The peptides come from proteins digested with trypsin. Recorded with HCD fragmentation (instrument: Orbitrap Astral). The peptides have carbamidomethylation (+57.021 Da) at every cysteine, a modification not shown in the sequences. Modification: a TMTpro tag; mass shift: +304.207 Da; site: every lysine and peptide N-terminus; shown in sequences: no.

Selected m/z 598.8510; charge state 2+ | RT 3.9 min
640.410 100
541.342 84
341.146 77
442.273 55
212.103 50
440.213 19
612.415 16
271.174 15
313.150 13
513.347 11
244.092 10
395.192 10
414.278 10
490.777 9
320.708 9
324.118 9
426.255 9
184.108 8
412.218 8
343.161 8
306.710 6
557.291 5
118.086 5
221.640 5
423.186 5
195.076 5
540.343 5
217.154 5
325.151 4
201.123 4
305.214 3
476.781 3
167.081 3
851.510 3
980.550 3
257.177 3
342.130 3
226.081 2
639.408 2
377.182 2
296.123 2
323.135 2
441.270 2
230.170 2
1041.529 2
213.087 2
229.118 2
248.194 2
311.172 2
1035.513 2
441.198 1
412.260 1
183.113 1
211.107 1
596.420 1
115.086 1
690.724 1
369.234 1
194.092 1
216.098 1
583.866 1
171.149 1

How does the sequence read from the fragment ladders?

Precursor m/z = 598.8510, charge = 2+, neutral mass = 1195.687 Da.

y series, reading in from the C-terminus, initial value water plus a proton (19.018):
y1 118.086: +99.068 = V
y2 217.154: +99.068 = V
y? 557.291: +340.137 = a gap (residues unknown)
Whole peptide (MH+) minus the last y ion: 639.40 = a gap (residues unknown)

Beginning at a proton (1.007), read the b ions from the N-terminus:
b1 442.273: +441.266 = H with the terminal +304.21
b2 541.342: +99.069 = V
b3 640.410: +99.068 = V
b5 851.510: +211.100 = a gap (could be N + P, in either order)
b6 980.550: +129.040 = E
Last b ion to whole peptide (MH+, less water): 198.13 = perhaps V + V

Sequence with mass gaps: HVV[211.100]EVV.

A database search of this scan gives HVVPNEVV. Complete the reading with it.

211.100: PN, 211.096 by calculation
The peptide's calculated mass is 1195.689 Da.

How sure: firm
Interpreted peaks:
ion	m/z
y1	118.086
y2	217.154
y5	557.291
b1	442.273
b2	541.342
b3	640.410
b4(2+)	369.234
b5	851.510
b5(2+)	426.255
b6	980.550
b6(2+)	490.777
a1	414.278
a2	513.347
a3	612.415
PN-CO internal	184.108
EV-CO internal	201.123
EV-H2O internal	211.107
PN internal	212.103
NE-CO internal	216.098
NE-H2O internal	226.081
EV internal	229.118
NE internal	244.092
VPN internal	311.172
PNE-H2O internal	323.135
NEV-H2O internal	325.151
PNE internal	341.146
NEV internal	343.161
VPNE internal	440.213
intact tag	305.214